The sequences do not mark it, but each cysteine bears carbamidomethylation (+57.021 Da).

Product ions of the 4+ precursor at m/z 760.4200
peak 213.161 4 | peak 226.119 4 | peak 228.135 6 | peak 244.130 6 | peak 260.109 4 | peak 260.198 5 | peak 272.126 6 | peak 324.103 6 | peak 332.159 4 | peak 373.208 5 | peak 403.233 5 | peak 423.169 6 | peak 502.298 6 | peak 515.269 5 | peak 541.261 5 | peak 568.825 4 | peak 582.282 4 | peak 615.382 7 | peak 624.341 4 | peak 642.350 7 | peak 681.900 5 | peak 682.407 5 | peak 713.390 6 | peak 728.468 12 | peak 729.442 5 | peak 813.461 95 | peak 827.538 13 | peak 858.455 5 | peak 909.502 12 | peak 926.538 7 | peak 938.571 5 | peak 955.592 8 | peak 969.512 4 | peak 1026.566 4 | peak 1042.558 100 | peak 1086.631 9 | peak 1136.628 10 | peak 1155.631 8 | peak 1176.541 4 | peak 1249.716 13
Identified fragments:
y10 1042.558
b13 1249.716
b10 909.502
b12 1136.628
y11 1155.631
y6 615.382
b7 642.350
internal VQ 228.135
b8 713.390
y2-17 244.130
internal YC 324.103
internal VYC 423.169
y5 502.298
internal PSENI 541.261
y8 858.455
y4 403.233
internal LV 213.161
b7-18 624.341
Matches:
1) LSVGADVAPVVQILVYCVLPSENIVAANK, probability 90%
Molecular formula: C137H228N34O41S
Monoisotopic mass: 3037.6522 Da
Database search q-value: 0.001
Protein: Alpha-2-macroglobulin-like isoform X1 (a2m2f, A0A8M1PZW5)
Organism: Danio rerio
Residues whose order the peaks leave open: L1-V7, P9-V10, V11-Q12, L14-V18, P20-S21, E22-N23, A26-K29

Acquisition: The analysed material came from Danio rerio. Sample conditions: material: regenerating mandible tissue. Enzymatic digestion was performed using trypsin. The data come from Q Exactive HF. The software merged each recognised isotope cluster into one peak at charge 1.